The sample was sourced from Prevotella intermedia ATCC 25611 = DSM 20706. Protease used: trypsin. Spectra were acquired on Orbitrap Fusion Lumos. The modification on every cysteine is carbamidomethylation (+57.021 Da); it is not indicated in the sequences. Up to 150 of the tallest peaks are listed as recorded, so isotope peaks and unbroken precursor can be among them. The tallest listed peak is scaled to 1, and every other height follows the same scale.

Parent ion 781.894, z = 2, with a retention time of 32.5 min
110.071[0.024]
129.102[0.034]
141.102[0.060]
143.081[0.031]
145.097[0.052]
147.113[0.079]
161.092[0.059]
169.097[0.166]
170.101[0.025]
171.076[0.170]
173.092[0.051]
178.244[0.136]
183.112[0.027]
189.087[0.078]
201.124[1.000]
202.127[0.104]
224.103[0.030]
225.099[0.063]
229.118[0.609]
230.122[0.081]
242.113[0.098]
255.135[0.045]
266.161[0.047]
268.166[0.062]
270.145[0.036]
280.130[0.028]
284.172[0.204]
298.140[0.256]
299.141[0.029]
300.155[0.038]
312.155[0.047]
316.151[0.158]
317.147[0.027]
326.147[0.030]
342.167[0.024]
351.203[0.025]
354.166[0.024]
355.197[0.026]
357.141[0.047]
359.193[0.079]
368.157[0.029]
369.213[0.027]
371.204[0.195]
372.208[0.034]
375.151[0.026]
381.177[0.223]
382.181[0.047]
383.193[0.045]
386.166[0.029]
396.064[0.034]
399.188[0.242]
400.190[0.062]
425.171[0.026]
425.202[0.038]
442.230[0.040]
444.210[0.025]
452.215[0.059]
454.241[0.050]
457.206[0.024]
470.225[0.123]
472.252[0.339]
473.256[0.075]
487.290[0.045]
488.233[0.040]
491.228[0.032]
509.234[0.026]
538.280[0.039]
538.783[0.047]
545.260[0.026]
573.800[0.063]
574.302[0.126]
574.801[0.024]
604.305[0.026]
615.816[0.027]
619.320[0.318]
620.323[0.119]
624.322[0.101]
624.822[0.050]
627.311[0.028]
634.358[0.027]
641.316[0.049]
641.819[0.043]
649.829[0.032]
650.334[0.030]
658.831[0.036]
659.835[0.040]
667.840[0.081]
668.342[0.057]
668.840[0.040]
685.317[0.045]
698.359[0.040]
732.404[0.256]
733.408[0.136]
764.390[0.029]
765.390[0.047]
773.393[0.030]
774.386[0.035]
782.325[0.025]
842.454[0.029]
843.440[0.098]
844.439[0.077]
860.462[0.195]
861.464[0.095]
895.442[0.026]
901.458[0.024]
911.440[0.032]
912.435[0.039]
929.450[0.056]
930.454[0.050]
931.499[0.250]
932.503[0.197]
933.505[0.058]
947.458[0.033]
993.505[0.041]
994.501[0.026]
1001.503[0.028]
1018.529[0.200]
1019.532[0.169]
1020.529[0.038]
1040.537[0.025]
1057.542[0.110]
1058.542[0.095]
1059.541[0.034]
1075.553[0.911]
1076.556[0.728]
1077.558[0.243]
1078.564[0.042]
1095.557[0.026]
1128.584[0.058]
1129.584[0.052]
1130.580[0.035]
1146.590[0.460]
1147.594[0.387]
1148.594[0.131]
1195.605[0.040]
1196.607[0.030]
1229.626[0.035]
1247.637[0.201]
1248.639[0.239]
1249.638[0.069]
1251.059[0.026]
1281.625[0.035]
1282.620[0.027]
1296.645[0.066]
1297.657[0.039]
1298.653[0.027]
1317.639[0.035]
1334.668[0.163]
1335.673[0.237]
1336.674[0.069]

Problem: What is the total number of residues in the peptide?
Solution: It has 15 residues.

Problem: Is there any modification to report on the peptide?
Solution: Negative.

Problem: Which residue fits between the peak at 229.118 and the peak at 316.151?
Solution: For a gap of 87.033, the match is serine (S), with residue mass 87.032.

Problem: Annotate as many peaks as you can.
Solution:
  110.071 H immonium
  129.102 y1-H2O
  145.097 internal TA-CO
  147.113 y1
  161.092 internal ST-CO
  171.076 internal ST-H2O
  173.092 internal TA
  189.087 internal ST
  201.124 a2
  202.127 a2+i
  225.099 internal SH
  229.118 b2
  230.122 b2+i
  266.161 y2-H2O
  284.172 y2
  298.140 b3-H2O
  299.141 b3-H2O+i
  316.151 b3
  317.147 internal STAG
  326.147 internal TSH
  371.204 y3
  372.208 y3+i
  399.188 b4-H2O
  400.190 b4-H2O+i
  454.241 y4-H2O
  470.225 b5-H2O
  472.252 y4
  473.256 y4+i
  488.233 b5
  538.280 y10^2
  538.783 y10^2+i
  545.260 b6
  573.800 y11^2
  619.320 y5
  620.323 y5+i
  624.322 y12^2
  624.822 y12^2+i
  658.831 y13-H2O^2
  667.840 y13^2
  668.342 y13^2+i
  668.840 y13^2+2i
  685.317 b8-H2O
  732.404 y6
  733.408 y6+i
  842.454 y7-H2O
  843.440 y7-NH3
  844.439 y7-NH3+i
  860.462 y7
  861.464 y7+i
  931.499 y8
  932.503 y8+i
  933.505 y8+2i
  1001.503 y9-NH3
  1018.529 y9
  1019.532 y9+i
  1020.529 y9+2i
  1057.542 y10-H2O
  1058.542 y10-H2O+i
  1059.541 y10-H2O+2i
  1075.553 y10
  1076.556 y10+i
  1077.558 y10+2i
  1078.564 y10+3i
  1128.584 y11-H2O
  1129.584 y11-H2O+i
  1130.580 y11-H2O+2i
  1146.590 y11
  1147.594 y11+i
  1148.594 y11+2i
  1229.626 y12-H2O
  1247.637 y12
  1248.639 y12+i
  1249.638 y12+2i
  1317.639 y13-NH3
  1334.668 y13
  1335.673 y13+i
  1336.674 y13+2i

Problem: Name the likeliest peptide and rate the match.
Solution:
* DLSTAGSAQLFTSHK (near certain, 99%)

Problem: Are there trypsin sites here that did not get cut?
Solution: None present.